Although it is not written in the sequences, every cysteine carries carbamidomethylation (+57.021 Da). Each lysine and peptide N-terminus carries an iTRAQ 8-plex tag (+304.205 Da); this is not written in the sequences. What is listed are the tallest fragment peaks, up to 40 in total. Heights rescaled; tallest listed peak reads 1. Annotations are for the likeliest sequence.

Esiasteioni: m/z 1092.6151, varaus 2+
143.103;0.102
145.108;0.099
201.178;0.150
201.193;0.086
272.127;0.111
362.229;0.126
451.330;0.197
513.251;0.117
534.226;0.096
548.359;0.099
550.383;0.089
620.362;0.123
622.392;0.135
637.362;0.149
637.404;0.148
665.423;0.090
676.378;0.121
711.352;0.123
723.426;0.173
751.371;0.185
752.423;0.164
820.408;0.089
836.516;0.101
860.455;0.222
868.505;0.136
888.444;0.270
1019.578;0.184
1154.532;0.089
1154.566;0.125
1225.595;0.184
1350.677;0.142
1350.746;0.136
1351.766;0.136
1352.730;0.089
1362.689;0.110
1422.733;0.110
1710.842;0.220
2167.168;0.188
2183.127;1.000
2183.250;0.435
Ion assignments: 752.423 [y4]; 1019.578 [y7 +PAV]; 362.229 [b1 +G]; 622.392 [b3 +FL]; 723.426 [b4 +T]; 836.516 [b5 +I]; 620.362 [y3-17]
Top candidate: GFLTINSQPAVN[Deamidated]GEK - 60%

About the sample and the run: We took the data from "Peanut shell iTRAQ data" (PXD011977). Material from Arachis hypogaea was analysed. The sample: run type: fraction series; material: shell; extract: high-pH reversed-phase peptide fraction; itraq channels: mixed treatment conditions. The peptides result from digestion with trypsin. Note that the instrument was TripleTOF 5600.